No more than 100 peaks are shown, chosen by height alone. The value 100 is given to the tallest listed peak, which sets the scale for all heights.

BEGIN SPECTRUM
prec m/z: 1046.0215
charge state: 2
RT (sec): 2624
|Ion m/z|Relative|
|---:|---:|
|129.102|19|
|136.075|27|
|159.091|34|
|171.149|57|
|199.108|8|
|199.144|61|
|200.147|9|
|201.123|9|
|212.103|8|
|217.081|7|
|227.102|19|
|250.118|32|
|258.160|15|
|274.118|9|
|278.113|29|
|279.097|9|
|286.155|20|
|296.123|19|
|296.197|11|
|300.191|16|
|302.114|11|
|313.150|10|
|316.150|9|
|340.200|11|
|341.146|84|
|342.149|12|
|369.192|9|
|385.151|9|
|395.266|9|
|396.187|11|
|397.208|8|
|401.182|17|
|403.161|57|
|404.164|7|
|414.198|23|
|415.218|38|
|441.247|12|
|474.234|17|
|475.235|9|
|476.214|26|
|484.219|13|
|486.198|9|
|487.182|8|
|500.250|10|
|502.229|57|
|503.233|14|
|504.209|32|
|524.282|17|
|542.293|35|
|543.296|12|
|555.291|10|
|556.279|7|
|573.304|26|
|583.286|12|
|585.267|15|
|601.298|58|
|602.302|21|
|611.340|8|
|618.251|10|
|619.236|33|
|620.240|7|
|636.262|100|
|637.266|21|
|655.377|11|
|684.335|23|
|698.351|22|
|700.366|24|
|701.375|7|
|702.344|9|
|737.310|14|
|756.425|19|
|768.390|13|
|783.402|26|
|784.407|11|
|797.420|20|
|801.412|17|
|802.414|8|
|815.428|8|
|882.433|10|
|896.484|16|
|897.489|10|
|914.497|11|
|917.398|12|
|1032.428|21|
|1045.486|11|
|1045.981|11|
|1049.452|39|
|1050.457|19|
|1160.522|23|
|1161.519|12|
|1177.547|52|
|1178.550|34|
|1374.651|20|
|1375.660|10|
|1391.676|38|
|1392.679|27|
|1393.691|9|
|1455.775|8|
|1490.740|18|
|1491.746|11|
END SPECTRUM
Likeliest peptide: VVTDWVTIKPNTTPENYN (prob. 99%)
Formula: C94H143N23O31 | Precursor mass error: -1.7 ppm | Measured neutral mass: 2090.028 Da | Termini: one end was not made by the enzyme
Ion assignments: immonium Y 136.075, immonium W 159.091, a2 171.149, internal-TP 199.108, b2 199.144, b2 isotope 200.147, internal-VT 201.123, internal-PN 212.103, internal-TD 217.081, internal-PE 227.102, internal-WV-CO 258.160, internal-DW-CO 274.118, y2-H2O 278.113, y2-NH3 279.097, internal-WV 286.155, y2 296.123, b3 300.191, internal-DW 302.114, internal-PNT 313.150, internal-VTD 316.150, internal-KPN 340.200, internal-PEN 341.146, internal-PEN isotope 342.149, internal-TDW-H2O 385.151, b4-H2O 397.208, internal-DWV 401.182, internal-TDW 403.161, internal-TDW isotope 404.164, internal-PNTT 414.198, b4 415.218, internal-KPNT 441.247, internal-VTDW 502.229, internal-VTDW isotope 503.233, internal-PENY 504.209, a5 573.304, b5-H2O 583.286, b5 601.298, b5 isotope 602.302, y5-H2O 618.251, y5-NH3 619.236, y5-NH3 isotope 620.240, y5 636.262, y5 isotope 637.266, b6 700.366, b6 isotope 701.375, y6 737.310, b7-H2O 783.402, b7-H2O isotope 784.407, b7 801.412, b7 isotope 802.414, b8-H2O 896.484, b8-H2O isotope 897.489, b8 914.497, y9-NH3 1032.428, y9 1049.452, y9 isotope 1050.457, y10-NH3 1160.522, y10-NH3 isotope 1161.519, y10 1177.547, y10 isotope 1178.550, y12-NH3 1374.651, y12-NH3 isotope 1375.660, y12 1391.676, y12 isotope 1392.679, y12 2nd isotope 1393.691, b13 1455.775, y13 1490.740, y13 isotope 1491.746

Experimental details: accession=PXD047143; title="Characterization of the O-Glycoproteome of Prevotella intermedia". Sample species: Prevotella intermedia ATCC 25611 = DSM 20706. The sample: strain: ATCC 25611. The proteins had been digested by trypsin. These spectra were measured on Orbitrap Fusion Lumos.